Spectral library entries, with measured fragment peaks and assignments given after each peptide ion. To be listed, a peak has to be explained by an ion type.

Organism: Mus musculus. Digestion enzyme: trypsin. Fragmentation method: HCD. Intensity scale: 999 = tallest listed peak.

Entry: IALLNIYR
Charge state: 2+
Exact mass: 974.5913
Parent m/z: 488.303
M/Z          Intensity    ion
======================================
157.134      360          a2
175.119      152          y1
185.128      498          b2
199.180      113          int. LL-CO
227.175      97           int. LL
228.134      82           int. LN
298.213      155          b3
338.182      103          y2
451.265      86           y3
565.309      594          y4
678.393      699          y5
791.477      999          y6
862.514      690          y7
Confidence: 99%

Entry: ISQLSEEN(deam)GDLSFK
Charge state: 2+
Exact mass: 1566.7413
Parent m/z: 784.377
M/Z          Intensity    ion
======================================
147.113      97           y1
173.128      110          a2
183.112      57           b2-H2O
199.071      60           int. SE-H2O
201.123      126          b2
214.155      124          int. QL-CO
216.098      251          int. SQ
217.082      46           int. SE
242.150      57           int. QL
294.181      118          y2
311.171      385          b3-H2O
312.155      62           b3-NH3
329.182      286          b3
381.213      242          y3
414.270      49           a4
442.267      48           b4
494.297      196          y4
666.348      226          y6
675.314      109          y12-H2O²⁺
675.815      134          y12-H2O²⁺ M+1
781.372      209          y7
892.406      69           y8-H2O
910.415      269          y8
1021.437     70           y9-H2O
1039.457     272          y9
1108.474     70           y10-H2O
1126.489     999          y10
1221.562     48           y11-H2O
1239.573     474          y11
1350.606     73           y12-NH3
1454.660     107          y13
Confidence: 99%